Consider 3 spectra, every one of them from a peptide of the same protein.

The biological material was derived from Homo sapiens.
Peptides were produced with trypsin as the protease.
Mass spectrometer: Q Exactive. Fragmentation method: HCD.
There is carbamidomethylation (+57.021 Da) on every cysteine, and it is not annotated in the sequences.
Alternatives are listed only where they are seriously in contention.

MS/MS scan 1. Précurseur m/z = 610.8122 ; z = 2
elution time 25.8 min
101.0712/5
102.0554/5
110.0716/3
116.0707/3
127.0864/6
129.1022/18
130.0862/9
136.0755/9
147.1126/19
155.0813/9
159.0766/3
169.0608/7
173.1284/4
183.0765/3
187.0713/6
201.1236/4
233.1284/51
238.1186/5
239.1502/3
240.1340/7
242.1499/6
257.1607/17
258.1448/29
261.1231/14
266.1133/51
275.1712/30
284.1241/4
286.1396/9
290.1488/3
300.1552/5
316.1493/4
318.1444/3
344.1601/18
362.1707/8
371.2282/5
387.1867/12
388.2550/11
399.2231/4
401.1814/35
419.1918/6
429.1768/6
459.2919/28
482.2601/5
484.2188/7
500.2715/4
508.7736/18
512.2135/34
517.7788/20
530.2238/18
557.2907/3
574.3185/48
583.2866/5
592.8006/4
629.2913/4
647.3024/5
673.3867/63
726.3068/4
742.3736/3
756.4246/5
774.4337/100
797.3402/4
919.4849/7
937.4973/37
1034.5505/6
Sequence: EGPYTVDAIQK, near certain, 99%
Fragment annotation: y1 147.1126 | y2 275.1712 | y3 388.2550 | y4 459.2919 | y5 574.3185 | y6 673.3867 | y7 774.4337 | y8 937.4973 | y9 1034.5505 | y9++ 517.7788 | b2 187.0713 | b3 284.1241 | b6 647.3024 | y1-H2O 129.1022 | y1-NH3 130.0862 | y2-H2O 257.1607 | y2-NH3 258.1448 | y3-NH3 371.2282 | y5-NH3 557.2907 | y7-H2O 756.4246 | y8-H2O 919.4849 | y9-H2O++ 508.7736 | b2-H2O 169.0608 | b3-H2O 266.1133 | b4-H2O 429.1768 | b5-H2O 530.2238 | b6-H2O 629.2913 | a1 102.0554 | a2 159.0766 | GP-CO internal 127.0864 | GP internal 155.0813 | TV-CO internal 173.1284 | TV internal 201.1236 | PY-CO internal 233.1284 | IQ internal 242.1499 | PY internal 261.1231 | VDA internal 286.1396 | DAI internal 300.1552 | TVD internal 316.1493 | GPY internal 318.1444 | PYT-H2O internal 344.1601 | PYT internal 362.1707 | TVDA internal 387.1867 | VDAI internal 399.2231 | GPYT internal 419.1918 | imm(Q) 101.0712 | imm(Y) 136.0755

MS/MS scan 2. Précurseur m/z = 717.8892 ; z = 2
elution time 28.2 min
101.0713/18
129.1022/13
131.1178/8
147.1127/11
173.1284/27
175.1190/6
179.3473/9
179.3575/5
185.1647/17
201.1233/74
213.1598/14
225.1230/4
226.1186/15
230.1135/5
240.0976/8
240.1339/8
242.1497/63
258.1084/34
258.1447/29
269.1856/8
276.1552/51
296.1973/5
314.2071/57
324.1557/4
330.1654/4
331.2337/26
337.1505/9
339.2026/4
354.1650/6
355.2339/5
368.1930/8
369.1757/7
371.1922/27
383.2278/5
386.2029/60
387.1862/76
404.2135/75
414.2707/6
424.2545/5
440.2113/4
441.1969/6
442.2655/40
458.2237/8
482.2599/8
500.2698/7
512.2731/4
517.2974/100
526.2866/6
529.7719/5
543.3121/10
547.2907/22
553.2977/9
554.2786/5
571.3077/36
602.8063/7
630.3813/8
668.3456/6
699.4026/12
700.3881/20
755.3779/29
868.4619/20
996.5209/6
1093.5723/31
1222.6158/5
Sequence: LVEPQISELNHR, near certain, 99%
Fragment annotation: y1 175.1190 | y5 668.3456 | y6 755.3779 | y7 868.4619 | y8 996.5209 | y9 1093.5723 | y9++ 547.2907 | y10 1222.6158 | b2 213.1598 | y10-H2O++ 602.8063 | a2 185.1647 | a3 314.2071 | imm(Q) 101.0713

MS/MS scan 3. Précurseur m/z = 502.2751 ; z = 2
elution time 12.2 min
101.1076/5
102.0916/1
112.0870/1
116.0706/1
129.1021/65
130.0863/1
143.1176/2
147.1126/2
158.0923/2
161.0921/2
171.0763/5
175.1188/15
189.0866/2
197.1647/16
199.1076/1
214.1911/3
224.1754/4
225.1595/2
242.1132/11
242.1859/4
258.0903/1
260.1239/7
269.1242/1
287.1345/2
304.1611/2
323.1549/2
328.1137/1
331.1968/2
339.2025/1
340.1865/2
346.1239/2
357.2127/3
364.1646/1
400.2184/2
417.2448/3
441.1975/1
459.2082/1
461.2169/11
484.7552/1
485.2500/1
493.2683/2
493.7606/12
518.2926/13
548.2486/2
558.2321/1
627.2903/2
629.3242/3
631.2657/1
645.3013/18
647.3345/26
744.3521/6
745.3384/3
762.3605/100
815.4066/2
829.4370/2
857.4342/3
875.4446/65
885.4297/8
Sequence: KIDETLER, near certain, 99%
Fragment annotation: y1 175.1188 | y2 304.1611 | y3 417.2448 | y4 518.2926 | y5 647.3345 | y6 762.3605 | y7 875.4446 | b2 242.1859 | b3 357.2127 | b7 829.4370 | y1-NH3 158.0923 | y2-NH3 287.1345 | y3-NH3 400.2184 | y5-H2O 629.3242 | y6-H2O 744.3521 | y6-NH3 745.3384 | y7-H2O 857.4342 | b2-H2O 224.1754 | b2-NH3 225.1595 | b3-H2O 339.2025 | b3-NH3 340.1865 | a1 101.1076 | a2 214.1911 | p-H2O++ 493.2683 | p-NH3++ 493.7606 | DET-H2O internal 328.1137 | DET internal 346.1239 | IDET internal 459.2082 | imm(R-NH3) 112.0870
Looks chimeric with: TSAVPSPCGK [z=2] - y1 147.1126 | b2 189.0866 | b3 260.1239 | y3 364.1646 | y4 461.2169 | y5 548.2486 | y6 645.3013 | y8 815.4066

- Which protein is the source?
  Dystrophin (DMD, P11532).